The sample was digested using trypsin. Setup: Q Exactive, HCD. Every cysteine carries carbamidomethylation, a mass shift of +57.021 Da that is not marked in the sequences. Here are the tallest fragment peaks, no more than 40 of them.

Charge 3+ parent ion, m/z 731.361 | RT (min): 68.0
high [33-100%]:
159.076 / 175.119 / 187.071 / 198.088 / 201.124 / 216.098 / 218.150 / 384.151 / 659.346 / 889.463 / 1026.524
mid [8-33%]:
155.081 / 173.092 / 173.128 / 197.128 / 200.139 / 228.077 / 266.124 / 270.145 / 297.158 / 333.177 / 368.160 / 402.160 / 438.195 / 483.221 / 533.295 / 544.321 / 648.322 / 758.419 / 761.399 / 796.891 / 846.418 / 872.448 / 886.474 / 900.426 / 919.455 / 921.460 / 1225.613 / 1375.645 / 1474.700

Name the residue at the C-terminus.
K, that is, lysine.

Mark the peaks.
218.150 y2 +AK, 333.177 y3 +D, 533.295 y5 +SL, 648.322 y6 +D, 761.399 y7 +L, 889.463 y8 +Q, 1026.524 y9 +H, 1225.613 y11 +AQ, 796.891 y14++ +GYF, 846.418 y15++ +V, 187.071 b2 +GE, 402.160 b4 +NT, 200.139 y2-H2O, 201.124 y2-NH3, 872.448 y8-NH3, 384.151 b4-H2O, 483.221 b5-H2O, 159.076 a2, 198.088 int NT-H2O, 216.098 int NT, 266.124 int QH, 368.160 int GYF

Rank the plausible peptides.
GENTVVGYFAQHQLDSLDAK - 99%

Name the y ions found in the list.
y2, y3, y5, y6, y7, y8, y9, y11, y14 and y15.

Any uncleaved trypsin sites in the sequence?
No missed sites.